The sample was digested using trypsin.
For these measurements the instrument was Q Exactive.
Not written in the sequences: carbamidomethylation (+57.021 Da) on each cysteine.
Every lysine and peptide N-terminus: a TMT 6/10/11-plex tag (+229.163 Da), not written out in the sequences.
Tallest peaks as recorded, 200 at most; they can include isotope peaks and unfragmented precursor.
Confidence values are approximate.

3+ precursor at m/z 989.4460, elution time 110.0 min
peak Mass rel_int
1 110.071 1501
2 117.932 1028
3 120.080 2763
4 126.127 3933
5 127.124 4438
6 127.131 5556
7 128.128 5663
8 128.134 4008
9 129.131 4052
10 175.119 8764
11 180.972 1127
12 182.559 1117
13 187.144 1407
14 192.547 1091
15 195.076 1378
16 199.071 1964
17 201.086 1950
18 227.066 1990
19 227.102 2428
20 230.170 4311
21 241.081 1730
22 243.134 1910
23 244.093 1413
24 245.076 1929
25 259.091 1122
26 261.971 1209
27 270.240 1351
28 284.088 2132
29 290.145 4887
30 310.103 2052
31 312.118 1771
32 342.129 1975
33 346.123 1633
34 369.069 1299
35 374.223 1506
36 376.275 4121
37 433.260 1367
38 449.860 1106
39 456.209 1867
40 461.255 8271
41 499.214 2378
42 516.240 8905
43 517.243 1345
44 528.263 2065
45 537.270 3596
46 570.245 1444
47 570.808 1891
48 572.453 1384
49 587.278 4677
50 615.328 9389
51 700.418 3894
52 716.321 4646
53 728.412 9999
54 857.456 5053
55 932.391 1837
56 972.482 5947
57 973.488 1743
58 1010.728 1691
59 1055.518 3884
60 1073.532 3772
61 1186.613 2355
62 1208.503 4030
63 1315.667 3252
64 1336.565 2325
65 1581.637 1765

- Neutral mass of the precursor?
  The value is 2965.316 Da, the product of (m/z − 1.00728) and 3.

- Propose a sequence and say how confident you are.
  1. GSSPGIQ(+0.98)DTLEAEDGAFETDEAPEDR: 99%

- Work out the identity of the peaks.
  m/z 120.080: imm F
m/z 126.127: reporter ion
m/z 127.124: reporter ion
m/z 127.131: reporter ion
m/z 128.128: reporter ion
m/z 128.134: reporter ion
m/z 129.131: reporter ion
m/z 175.119: y1
m/z 201.086: internal-EA
m/z 227.102: internal-PE
m/z 230.170: intact tag
m/z 243.134: internal-IQ(+0.98)
m/z 244.093: internal-DGA
m/z 245.076: internal-Q(+0.98)D
m/z 290.145: y2
m/z 342.129: internal-PED
m/z 346.123: internal-Q(+0.98)DT
m/z 374.223: b2
m/z 433.260: a3
m/z 461.255: b3
m/z 499.214: y4-NH3
m/z 516.240: y4
m/z 517.243: y4+i
m/z 570.245: y5-NH3
m/z 587.278: y5
m/z 615.328: b5
m/z 700.418: a6
m/z 716.321: y6
m/z 728.412: b6
m/z 857.456: b7
m/z 932.391: y8
m/z 972.482: b8
m/z 973.488: b8+i
m/z 1055.518: b9-H2O
m/z 1073.532: b9
m/z 1186.613: b10
m/z 1208.503: y10
m/z 1315.667: b11
m/z 1336.565: y12

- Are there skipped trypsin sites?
  No site was missed.

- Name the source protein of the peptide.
  WD repeat-containing protein 3 (WDR3, Q9UNX4), residues 239 to 264.

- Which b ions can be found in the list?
  b2, b3, b5, b6, b7, b8, b9, b10 and b11.

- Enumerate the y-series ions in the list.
  y1, y2, y4, y5, y6, y8, y10 and y12.